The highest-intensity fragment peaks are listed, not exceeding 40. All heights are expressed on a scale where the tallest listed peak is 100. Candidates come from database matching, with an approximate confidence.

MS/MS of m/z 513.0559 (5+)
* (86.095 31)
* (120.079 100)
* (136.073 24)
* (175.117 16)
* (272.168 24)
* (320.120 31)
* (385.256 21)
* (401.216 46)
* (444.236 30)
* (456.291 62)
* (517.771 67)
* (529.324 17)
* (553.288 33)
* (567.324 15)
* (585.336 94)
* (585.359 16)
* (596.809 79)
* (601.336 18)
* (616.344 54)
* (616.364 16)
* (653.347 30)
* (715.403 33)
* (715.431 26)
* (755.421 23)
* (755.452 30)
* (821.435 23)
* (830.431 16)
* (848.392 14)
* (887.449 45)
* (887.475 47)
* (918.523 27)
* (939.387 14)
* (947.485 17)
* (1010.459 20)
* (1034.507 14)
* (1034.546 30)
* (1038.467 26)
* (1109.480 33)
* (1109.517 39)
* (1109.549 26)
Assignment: VANILHDDC(+57.02)AFLSAFGDVSKPER 99%
Modifications: carbamidomethylation on C9
Calculated monoisotopic mass: 2560.2380 Da
Bond coverage: 12 of 22
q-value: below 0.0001
Source protein: Endoplasmic reticulum resident protein 44 (ERP44, Q9BS26)
Position in protein: 181-203
Measured neutral mass: 2560.243 Da
Marked peaks: imm. L/I (86.095) | imm. F (120.079) | y(1) (175.117) | y(3) (401.216) | y(8) 2+ (444.236) | y(9) 2+ (517.771) | y(10) 2+ (553.288) | y(11) 2+ (596.809) | y(5) (616.344) | y(12) 2+ (653.347) | y(6) (715.403) | y(7) (830.431) | y(8) (887.449) | y(9) (1034.507) | b(9) (1038.467) | b(10) (1109.517)

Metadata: The biological material was derived from Homo sapiens. The sample: strain: TIG-120; material: dermal fibroblast cells. Proteolysis: trypsin. The measurements were made on TripleTOF 5600.